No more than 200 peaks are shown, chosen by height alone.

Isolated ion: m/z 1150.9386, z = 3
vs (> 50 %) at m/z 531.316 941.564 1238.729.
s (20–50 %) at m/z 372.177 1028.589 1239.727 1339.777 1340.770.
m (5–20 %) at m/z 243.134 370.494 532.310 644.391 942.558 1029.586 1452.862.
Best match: IEEVGSANFFGITKDNEFITPLSPSILPSVTK - 90%
Chemical formula: C158H248N36O50
Monoisotopic mass: 3449.7970 Da
Mass error: -0.9 ppm
Protein match: Branched-chain-amino-acid aminotransferase (IGS65_002285, A0AAX1K3V3)
Residues: 218-249
Peaks accounted for: b2 (243.134), b3 (372.177), y5 (531.316), y6 (644.391), y9 (941.564), y10 (1028.589), y10 isotope (1029.586), y12 (1238.729), y12 isotope (1239.727), y13 (1339.777), y13 isotope (1340.770), y14 (1452.862)

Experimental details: Organism of origin: Streptococcus mutans serotype C. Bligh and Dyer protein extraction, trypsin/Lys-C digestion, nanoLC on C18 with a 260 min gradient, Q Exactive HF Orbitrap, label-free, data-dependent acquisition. The sample: material: cytoplasmic membrane; medium: Terleckyj defined medium; genotype: srtA deletion. Proteolysis was carried out with trypsin. The instrument in this experiment was Q Exactive HF.